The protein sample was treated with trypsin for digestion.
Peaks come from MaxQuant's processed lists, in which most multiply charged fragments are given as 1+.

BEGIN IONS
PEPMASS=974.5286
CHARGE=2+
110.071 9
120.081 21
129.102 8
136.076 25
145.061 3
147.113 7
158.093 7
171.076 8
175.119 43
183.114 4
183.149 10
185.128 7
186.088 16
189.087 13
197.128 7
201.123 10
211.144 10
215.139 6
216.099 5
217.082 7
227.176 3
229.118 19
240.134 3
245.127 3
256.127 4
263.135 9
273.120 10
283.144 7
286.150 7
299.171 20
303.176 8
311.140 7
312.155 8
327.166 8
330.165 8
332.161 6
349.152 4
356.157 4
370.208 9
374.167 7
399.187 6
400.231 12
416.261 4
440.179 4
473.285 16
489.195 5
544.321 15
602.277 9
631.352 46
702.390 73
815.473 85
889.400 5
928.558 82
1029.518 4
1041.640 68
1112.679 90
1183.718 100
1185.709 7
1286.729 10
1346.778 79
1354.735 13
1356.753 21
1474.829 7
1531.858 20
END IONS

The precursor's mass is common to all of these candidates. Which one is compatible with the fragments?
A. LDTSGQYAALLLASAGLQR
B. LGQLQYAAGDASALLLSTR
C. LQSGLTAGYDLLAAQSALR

A, namely LDTSGQYAALLLASAGLQR.

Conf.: very strong
Peak identities: {"immonium Y": 136.08, "internal SG": 145.06, "y1-17": 158.09, "internal TS-18": 171.08, "y1": 175.12, "internal AL": 185.13, "internal GQ": 186.09, "internal TS": 189.09, "a2": 201.12, "internal SAG": 216.10, "internal DT": 217.08, "internal LL": 227.18, "b2": 229.12, "internal SGQ": 273.12, "y2-17": 286.15, "internal GLQ": 299.17, "y2": 303.18, "b3-18": 312.16, "b3": 330.17, "internal GQY": 349.15, "internal AGLQ": 370.21, "internal TSGQ": 374.17, "b4-18": 399.19, "y3": 416.26, "y4": 473.29, "y5": 544.32, "b6": 602.28, "y6": 631.35, "y7": 702.39, "y8": 815.47, "b9-18": 889.40, "y9": 928.56, "y10": 1041.64, "y11": 1112.68, "y12": 1183.72, "y13": 1346.78, "y14": 1474.83, "y15": 1531.86}